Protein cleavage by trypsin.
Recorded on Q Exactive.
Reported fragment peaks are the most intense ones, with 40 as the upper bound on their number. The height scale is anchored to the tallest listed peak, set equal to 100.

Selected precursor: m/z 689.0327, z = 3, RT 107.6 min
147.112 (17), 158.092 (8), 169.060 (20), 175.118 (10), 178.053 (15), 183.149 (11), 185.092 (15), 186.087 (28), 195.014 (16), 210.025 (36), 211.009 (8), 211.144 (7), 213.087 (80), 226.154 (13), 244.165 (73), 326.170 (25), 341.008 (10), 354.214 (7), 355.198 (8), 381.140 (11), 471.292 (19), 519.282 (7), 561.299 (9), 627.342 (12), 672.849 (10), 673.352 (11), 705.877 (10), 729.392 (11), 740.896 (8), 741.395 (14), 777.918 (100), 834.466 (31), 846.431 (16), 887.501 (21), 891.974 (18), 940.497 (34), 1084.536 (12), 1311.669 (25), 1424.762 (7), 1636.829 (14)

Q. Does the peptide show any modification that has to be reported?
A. Yes; carbamidomethylation on C12.

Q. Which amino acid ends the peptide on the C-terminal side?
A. Lysine, K.

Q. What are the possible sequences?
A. ANPDLPILIREC[Carbamidomethyl]SDVQPK [0.99]

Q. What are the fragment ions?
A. 147.11 = y1; 158.09 = a2; 169.06 = b2-NH3; 183.15 = internal LP-CO; 185.09 = internal PD-CO; 186.09 = b2; 211.14 = internal LP; 213.09 = internal PD; 226.15 = y2-H2O; 244.17 = y2; 326.17 = internal PDL; 354.21 = y3-H2O; 355.20 = y3-NH3; 381.14 = b4-NH3; 471.29 = y4; 672.85 = y11++; 673.35 = y6; 729.39 = y12++; 777.92 = y13++; 834.47 = b8; 891.97 = y15++; 940.50 = y16++

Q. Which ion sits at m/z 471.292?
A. m/z 471.292 represents y4, namely the last 4 residues (VQPK), charge 1+.

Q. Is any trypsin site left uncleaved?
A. missed=1; after R10.

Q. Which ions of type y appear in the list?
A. y1, y2, y4, y6, y11, y12, y13, y15 and y16.